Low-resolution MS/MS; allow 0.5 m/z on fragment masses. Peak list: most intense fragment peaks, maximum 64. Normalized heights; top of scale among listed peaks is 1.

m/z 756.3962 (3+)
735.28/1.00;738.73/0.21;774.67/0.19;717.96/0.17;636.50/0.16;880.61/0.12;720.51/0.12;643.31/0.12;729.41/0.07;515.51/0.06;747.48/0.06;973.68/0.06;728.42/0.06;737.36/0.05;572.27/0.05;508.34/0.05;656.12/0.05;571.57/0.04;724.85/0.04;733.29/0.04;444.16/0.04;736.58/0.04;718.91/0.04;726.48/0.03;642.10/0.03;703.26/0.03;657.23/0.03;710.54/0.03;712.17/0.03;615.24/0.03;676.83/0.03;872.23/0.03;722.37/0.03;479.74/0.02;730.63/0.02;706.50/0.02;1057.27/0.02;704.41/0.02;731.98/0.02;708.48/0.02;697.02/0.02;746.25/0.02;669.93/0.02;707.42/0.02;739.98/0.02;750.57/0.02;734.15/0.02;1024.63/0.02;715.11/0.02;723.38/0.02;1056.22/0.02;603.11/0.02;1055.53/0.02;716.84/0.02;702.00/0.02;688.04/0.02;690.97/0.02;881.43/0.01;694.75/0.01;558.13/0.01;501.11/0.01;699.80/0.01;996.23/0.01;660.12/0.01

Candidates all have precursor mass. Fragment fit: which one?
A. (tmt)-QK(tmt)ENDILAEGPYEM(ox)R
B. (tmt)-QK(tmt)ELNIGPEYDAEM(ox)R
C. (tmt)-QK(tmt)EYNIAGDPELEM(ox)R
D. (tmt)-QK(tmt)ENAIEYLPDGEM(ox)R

Answer: D
Matching b and y ions: 5 for A, 7 for B, 3 for C and 13 for D.

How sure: very high
Peaks accounted for: [(508.34, "y4"), (636.50, "b7 2+"), (717.96, "b8 2+"), (720.51, "y6"), (774.67, "b9 2+"), (880.61, "b11 2+"), (973.68, "b13 2+")]